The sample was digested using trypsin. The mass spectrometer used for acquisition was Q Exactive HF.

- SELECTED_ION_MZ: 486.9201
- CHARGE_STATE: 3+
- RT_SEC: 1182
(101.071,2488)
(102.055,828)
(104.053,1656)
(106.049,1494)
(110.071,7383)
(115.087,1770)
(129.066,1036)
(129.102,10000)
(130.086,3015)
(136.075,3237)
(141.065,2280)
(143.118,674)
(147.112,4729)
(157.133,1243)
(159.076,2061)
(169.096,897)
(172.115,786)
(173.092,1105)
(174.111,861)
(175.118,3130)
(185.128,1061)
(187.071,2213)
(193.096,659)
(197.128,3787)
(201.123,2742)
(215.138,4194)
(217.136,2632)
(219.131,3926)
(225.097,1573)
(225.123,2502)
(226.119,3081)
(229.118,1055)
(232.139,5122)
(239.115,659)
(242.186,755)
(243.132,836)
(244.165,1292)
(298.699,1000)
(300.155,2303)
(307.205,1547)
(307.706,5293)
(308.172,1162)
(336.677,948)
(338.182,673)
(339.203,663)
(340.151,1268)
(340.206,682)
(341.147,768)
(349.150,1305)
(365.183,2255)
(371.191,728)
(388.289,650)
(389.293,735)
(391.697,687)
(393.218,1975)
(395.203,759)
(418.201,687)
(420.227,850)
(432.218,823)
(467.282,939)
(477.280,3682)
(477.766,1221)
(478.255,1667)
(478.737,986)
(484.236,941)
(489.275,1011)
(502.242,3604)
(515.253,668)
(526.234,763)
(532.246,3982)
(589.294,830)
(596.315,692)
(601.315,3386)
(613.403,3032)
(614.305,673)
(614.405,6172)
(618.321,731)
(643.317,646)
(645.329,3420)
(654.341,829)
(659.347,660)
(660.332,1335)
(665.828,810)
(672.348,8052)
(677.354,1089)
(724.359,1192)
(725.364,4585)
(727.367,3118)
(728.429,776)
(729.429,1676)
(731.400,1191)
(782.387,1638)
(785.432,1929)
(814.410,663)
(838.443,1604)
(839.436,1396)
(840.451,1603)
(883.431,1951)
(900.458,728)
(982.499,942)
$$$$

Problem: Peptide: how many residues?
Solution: 13 residues long.

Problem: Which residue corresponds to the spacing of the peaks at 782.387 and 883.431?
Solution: The two peaks differ by 101.044; this matches threonine (T), residue mass 101.048.

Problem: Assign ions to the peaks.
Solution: 101.071 -> immonium Q, 110.071 -> immonium H, 136.075 -> immonium Y, 169.096 -> b2-NH3, 175.118 -> y1, 232.139 -> y2, 391.697 -> y7^2+, 418.201 -> y4, 532.246 -> y5, 614.305 -> b11^2+, 645.329 -> y6, 659.347 -> b6-H2O, 660.332 -> b6-NH3, 665.828 -> y12^2+, 677.354 -> b6, 782.387 -> y7, 814.410 -> b7, 883.431 -> y8, 982.499 -> y9

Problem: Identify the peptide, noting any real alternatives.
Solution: KGYQVTHLNADGR, 99%

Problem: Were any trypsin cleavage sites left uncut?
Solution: It contains 1, located after K1.

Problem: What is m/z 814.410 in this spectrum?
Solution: The peak at m/z 814.410 is b7: the first 7 residues (KGYQVTH), charge 1+.

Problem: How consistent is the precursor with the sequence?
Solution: The error is +0.6 ppm relative to the theoretical m/z of 486.9198.

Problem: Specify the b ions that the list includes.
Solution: b6, b7 and b11.